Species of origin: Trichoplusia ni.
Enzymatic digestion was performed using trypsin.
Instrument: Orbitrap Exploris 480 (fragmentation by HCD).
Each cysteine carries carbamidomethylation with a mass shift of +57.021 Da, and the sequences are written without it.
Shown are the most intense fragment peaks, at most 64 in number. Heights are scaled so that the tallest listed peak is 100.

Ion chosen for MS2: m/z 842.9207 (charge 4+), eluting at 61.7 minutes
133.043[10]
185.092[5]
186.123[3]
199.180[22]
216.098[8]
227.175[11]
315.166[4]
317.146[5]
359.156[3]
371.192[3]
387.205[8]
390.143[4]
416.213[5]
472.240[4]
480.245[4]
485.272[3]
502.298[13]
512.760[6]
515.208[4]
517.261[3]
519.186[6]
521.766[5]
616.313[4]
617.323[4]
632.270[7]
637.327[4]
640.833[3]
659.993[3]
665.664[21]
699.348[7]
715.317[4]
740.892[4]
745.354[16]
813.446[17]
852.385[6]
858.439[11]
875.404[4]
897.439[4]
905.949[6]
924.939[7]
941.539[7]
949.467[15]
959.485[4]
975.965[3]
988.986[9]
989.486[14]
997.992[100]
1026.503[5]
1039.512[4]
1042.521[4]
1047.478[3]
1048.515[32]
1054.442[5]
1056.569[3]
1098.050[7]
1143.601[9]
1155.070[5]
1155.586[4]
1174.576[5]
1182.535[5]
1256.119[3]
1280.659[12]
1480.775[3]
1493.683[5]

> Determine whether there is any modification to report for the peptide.
No.

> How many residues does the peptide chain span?
Its length is 30 residues.

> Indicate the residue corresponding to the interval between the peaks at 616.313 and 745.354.
The observed gap, 129.041, agrees with the residue mass of glutamate (E), 129.043.

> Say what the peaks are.
133.04 is C(cam) immonium | 185.09 is internal-PS | 199.18 is a2 | 216.10 is internal-TN | 227.18 is b2 | 315.17 is internal-TNV | 317.15 is internal-TTN | 359.16 is internal-TQE | 371.19 is internal-QEI | 387.21 is b3 | 390.14 is internal-CTQ | 416.21 is internal-TTNV | 472.24 is internal-TQEI | 485.27 is y4-NH3 | 502.30 is y4 | 515.21 is internal-PSQSD | 519.19 is internal-CTQE | 616.31 is b5 | 617.32 is y5 | 640.83 is y11++ | 665.66 is y18+++ | 699.35 is y19+++ | 740.89 is y13++ | 745.35 is b6 | 813.45 is y7 | 858.44 is b7 | 897.44 is y16-NH3++ | 905.95 is y16++ | 941.54 is y8 | 949.47 is y17++ | 959.49 is b8 | 988.99 is y18-H2O++ | 989.49 is y18-NH3++ | 997.99 is y18++ | 1039.51 is y19-H2O++ | 1042.52 is b9-H2O | 1048.52 is y19++ | 1056.57 is y9 | 1098.05 is y20++ | 1143.60 is y10 | 1155.07 is y21++ | 1174.58 is b10 | 1256.12 is y23++ | 1280.66 is y11 | 1480.78 is y13

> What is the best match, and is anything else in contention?
LLCTQEITTNVTPSQSDTVHSDKPVDQQVK (0.99)

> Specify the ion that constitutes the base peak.
The annotation at m/z 997.992 is y18++, which stands for the last 18 residues (PSQSDTVHSDKPVDQQVK), charge 2+.

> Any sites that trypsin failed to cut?
Count: 0.

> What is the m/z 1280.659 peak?
The ion y11 accounts for m/z 1280.659: the last 11 residues (HSDKPVDQQVK), charge 1+.